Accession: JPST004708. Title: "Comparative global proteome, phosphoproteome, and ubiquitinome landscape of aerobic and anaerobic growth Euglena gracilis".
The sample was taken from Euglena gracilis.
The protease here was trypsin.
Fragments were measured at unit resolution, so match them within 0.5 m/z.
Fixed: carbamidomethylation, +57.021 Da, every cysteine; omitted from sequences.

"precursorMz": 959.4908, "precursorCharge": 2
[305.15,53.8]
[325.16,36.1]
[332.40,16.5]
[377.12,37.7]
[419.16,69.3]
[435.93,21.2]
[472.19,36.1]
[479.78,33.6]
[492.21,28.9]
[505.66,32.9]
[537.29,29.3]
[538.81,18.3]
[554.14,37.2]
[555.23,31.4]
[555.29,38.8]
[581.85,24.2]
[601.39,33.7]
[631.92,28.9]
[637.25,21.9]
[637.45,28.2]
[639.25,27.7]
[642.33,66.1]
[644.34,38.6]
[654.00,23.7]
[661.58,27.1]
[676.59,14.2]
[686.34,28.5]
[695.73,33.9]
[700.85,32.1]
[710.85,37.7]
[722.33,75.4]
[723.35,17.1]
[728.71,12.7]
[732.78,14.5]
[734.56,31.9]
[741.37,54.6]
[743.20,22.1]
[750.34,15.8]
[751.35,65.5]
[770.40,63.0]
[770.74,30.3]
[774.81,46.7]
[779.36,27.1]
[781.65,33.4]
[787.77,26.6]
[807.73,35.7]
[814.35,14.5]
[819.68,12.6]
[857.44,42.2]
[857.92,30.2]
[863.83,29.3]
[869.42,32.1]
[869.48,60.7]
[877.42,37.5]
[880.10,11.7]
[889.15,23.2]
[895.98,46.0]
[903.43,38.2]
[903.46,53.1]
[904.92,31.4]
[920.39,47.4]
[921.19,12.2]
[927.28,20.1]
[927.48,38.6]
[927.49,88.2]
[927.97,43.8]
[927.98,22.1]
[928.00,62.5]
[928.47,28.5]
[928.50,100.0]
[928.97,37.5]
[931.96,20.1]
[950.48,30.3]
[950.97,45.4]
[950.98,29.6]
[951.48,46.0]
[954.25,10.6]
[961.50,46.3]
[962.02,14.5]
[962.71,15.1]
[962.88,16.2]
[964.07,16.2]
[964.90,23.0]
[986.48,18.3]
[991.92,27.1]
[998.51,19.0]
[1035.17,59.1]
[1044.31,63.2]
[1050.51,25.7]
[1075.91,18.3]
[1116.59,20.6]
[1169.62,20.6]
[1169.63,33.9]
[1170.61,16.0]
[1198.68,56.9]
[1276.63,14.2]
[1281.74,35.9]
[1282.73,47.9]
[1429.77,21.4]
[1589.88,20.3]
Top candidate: LAM[+15.9949]SAM[+15.9949]LGLEVQSHITGK
Match probability: 99%
Lower-ranked matches: none in contention
Modified residues: oxidation on M3 and oxidation on M6 | Elemental formula: C81H140N22O27S2 | Explained intensity: 21% | Cleavages seen: 9 of 17 | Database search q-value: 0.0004 | From protein: Chloroplast light-harvesting complex I protein (Lhca5, A8HPC6) | Location: 142-159 | Neutral mass: 1916.967 Da | Order not shown by the fragments: L1-S4, A5-M6, G8-L9, H14-I15, T16-K18
Assigned peaks: 305.15 y3 | 419.16 b4 | 472.19 b5-H2O | 537.29 y5-H2O | 555.29 y5 | 637.25 b6 | 642.33 y6 | 722.33 a7 | 750.34 b7 | 770.40 y7 | 779.36 a8 | 869.48 y8 | 920.39 b9 | 950.48 precursor-H2O 2+ | 998.51 y9 | 1276.63 b12 | 1281.74 y12